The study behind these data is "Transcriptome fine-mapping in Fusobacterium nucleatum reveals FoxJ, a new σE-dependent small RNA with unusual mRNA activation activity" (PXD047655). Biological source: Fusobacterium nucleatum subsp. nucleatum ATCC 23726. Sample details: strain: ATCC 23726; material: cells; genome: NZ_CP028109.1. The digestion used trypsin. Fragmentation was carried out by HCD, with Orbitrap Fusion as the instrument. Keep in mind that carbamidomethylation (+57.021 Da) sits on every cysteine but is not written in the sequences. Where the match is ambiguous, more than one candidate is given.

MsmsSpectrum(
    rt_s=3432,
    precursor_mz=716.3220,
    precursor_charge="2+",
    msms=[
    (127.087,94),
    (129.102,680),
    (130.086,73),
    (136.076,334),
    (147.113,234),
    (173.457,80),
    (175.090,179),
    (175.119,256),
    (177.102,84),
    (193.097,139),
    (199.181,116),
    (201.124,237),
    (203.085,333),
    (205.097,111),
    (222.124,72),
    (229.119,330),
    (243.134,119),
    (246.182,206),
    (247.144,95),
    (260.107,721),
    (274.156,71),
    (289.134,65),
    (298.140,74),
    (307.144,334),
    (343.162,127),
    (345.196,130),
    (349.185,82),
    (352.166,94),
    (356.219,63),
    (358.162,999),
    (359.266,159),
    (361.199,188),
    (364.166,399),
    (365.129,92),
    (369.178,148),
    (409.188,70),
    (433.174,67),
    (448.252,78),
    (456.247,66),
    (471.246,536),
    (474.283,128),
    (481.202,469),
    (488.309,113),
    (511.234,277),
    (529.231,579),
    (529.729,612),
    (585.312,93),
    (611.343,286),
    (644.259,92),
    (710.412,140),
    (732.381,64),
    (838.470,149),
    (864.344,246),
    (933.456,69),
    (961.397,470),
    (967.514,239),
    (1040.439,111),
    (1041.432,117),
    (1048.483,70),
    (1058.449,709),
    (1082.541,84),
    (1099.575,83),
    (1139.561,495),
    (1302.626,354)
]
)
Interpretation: GYYDNSFHVSSR, probability 90%; else AMGLPPGYDGHCR isolated at M+1, probability 5%
More than one sequence is compatible with the scan.
Modifications: none
Elemental formula: C63H86N18O21
Mass error: +5.6 ppm
Explained intensity: 8%
Bonds covered: 7 of 11
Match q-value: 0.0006
Protein match: Anaerobic ribonucleoside-triphosphate reductase (nrdD, D5RA83)
Organism: Fusobacterium nucleatum
Observed mass: 1430.629 Da
Matched peaks, assuming the first:
136.076 imm. Y
175.119 y1
193.097 a2
349.185 y3
448.252 y4
585.312 y5
732.381 y6
933.456 y8
1048.483 y9
Probable second peptide in the scan: KYGDEQVHIWR, 2+, precursor 715.86. Ions: y2 361.199, y3 474.283, y4 611.343, y5 710.412, y6 838.470, y7 967.514, y8 1082.541, y9 1139.561, y10 1302.626